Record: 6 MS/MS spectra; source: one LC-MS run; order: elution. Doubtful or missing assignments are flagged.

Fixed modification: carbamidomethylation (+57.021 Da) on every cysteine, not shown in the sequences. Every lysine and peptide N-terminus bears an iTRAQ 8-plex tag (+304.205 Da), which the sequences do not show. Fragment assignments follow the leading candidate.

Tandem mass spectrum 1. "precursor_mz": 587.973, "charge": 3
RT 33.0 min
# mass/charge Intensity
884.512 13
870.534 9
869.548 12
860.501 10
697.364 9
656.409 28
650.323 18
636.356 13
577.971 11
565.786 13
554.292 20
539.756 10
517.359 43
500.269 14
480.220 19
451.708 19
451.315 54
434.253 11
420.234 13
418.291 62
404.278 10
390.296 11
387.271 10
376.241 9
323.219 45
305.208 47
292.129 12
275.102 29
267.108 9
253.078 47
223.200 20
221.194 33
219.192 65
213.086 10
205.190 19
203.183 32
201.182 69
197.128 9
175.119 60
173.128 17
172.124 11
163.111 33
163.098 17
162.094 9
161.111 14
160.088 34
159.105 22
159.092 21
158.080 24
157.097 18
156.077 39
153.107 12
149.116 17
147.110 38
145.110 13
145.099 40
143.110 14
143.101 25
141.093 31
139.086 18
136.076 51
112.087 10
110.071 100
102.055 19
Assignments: 175.119 y1 +R; 656.409 y6; 860.501 y8 +GF; 434.253 b1 +E; 650.323 b3 +TD; 451.708 b5++ +HN[Deamidated]; 480.220 b6++ +G; 102.055 Imm-E; 110.071 Imm-H; 112.087 Imm-R-NH3
Match: ETDHN[Deamidated]GFPVVVSR [0.30]

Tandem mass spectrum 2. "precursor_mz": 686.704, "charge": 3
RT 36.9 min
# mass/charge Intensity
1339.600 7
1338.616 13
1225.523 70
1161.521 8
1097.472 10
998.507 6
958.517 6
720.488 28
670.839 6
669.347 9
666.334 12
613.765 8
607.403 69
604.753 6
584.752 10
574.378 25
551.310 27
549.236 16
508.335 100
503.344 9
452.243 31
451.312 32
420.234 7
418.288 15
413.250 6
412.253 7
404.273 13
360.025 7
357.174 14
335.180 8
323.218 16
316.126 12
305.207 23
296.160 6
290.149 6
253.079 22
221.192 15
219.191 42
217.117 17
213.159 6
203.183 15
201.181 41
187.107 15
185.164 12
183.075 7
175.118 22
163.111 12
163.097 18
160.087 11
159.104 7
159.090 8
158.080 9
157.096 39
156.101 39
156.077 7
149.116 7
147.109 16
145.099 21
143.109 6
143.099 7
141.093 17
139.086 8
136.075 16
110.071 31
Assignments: 451.312 y1 +K; 508.335 y2 +G; 607.403 y3 +V; 720.488 y4 +L; 452.243 b1 +M[Oxidation]; 551.310 b2 +V; 666.334 b3 +N[Deamidated]; 1097.472 b7; 1225.523 b9 +AG; 1338.616 b10 +L; 1161.521 b9-CH4SO; 357.174 DAGL internal
Match: M[Oxidation]VN[Deamidated]SNDDAGLLVGK [0.90]; else M[Oxidation]VNSN[Deamidated]DDAGLLVGK [0.10]
Modifications: oxidation on M1 and deamidation on N3
Theoretical neutral mass: 2057.0924 Da
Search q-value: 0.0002

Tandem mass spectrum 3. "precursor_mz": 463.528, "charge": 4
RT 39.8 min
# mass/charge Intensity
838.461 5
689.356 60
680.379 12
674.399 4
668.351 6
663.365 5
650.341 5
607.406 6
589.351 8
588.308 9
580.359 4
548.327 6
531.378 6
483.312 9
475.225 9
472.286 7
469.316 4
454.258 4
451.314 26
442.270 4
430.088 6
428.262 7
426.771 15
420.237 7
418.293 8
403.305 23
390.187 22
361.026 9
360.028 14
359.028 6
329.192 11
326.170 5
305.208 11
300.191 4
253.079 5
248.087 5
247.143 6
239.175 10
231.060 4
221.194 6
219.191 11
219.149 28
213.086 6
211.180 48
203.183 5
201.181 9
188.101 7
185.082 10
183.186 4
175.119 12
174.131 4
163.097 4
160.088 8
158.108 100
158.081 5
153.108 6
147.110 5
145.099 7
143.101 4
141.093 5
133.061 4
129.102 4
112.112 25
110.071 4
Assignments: 175.119 y1 +R; 329.192 y3 +PG; 428.262 y4 +V; 674.399 y6 +FV; 420.237 b1 +D; 426.771 b2++ +K; 483.312 b3++ +I; 589.351 b5++ +PD; 580.359 b5-H2O++
Match: DKIPDFVVPGR [0.80]

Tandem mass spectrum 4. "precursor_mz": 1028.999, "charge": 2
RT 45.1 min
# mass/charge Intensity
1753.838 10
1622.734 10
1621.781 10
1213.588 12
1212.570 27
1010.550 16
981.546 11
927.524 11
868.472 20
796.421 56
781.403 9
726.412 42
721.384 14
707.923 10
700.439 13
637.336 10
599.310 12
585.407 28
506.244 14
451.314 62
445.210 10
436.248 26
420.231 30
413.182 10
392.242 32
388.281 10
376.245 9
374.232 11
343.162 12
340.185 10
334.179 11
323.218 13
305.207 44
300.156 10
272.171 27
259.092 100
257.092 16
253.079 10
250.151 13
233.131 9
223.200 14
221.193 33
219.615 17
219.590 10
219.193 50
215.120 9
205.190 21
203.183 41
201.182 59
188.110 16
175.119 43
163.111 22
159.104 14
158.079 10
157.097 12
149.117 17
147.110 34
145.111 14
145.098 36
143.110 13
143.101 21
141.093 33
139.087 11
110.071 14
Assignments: 175.119 y1 +R; 436.248 b1 +M; 1621.781 b11; 110.071 Imm-H
Match: MSSFLCPHEEVFNR [0.30]; else AHEAWVEEHRGM[Oxidation]ER [0.15]

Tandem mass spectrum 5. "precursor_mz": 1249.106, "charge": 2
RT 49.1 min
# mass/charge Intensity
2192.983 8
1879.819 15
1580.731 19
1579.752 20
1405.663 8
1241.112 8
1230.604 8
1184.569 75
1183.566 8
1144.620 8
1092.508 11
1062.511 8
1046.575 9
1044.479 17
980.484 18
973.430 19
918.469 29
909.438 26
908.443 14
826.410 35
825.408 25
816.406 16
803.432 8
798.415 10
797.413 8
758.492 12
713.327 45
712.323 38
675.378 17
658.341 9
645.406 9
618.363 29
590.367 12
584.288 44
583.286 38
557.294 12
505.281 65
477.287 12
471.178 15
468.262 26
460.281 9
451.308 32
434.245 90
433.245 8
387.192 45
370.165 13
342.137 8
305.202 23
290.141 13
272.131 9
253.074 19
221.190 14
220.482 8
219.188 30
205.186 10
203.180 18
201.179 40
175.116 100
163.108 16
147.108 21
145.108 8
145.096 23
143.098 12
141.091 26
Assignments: 175.116 y1 +R; 290.141 y2 +N[Deamidated]; 387.192 y3 +P; 557.294 y5 +GI; 658.341 y6 +T; 816.406 y8 +SA; 1092.508 y10 +FE; 1879.819 y19; 434.245 b1 +E; 505.281 b2 +A; 618.363 b3 +L; 918.469 b7; 1062.511 b9 +SG; 272.131 y2-H2O; 370.165 y3-NH3; 477.287 a2; 590.367 a3
Match: EALGGADSGLTEFESATGIPN[Deamidated]R [0.90]
Modifications: deamidation on N21
Theoretical neutral mass: 2496.2287 Da
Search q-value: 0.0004

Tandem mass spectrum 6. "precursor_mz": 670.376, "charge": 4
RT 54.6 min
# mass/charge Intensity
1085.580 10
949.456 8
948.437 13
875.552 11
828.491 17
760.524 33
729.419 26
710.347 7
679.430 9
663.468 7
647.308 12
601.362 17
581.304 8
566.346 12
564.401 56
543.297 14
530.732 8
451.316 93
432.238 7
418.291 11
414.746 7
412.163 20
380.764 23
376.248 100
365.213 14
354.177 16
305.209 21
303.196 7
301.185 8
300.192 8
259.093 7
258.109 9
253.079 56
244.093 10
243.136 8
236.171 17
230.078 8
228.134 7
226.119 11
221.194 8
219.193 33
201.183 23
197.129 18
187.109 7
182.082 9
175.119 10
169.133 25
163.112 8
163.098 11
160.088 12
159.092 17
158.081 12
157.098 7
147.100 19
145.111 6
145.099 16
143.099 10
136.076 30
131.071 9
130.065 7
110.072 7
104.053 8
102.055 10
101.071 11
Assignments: 451.316 y1 +K; 564.401 y2 +L; 663.468 y3 +V; 760.524 y4 +P; 380.764 y4++; 875.552 y5 +D; 376.248 b1 +A; 601.362 b3 +PQ; 729.419 b4 +Q; 828.491 b5 +V; 1085.580 b7 +QE; 354.177 PQQ internal; 581.304 PQQVQ internal; 710.347 PQQVQE internal; 101.071 Imm-Q; 102.055 Imm-E
Match: APQQVQEFLENDVDPVLK picked at isotope +1 [0.95]
Modifications: only the fixed ones
Theoretical neutral mass: 2676.4584 Da
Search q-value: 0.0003
From protein: Adenylosuccinate lyase (C7M84_023567, A0A3R7MQI3)

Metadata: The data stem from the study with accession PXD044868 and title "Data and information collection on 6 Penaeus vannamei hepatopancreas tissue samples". The biological material was derived from Penaeus vannamei. Conditions of this sample: material: hepatopancreas; treatment: white spot syndrome virus infection; time: 12 h post infection. Digestion of the proteins employed trypsin. Instrument used: Q Exactive HF.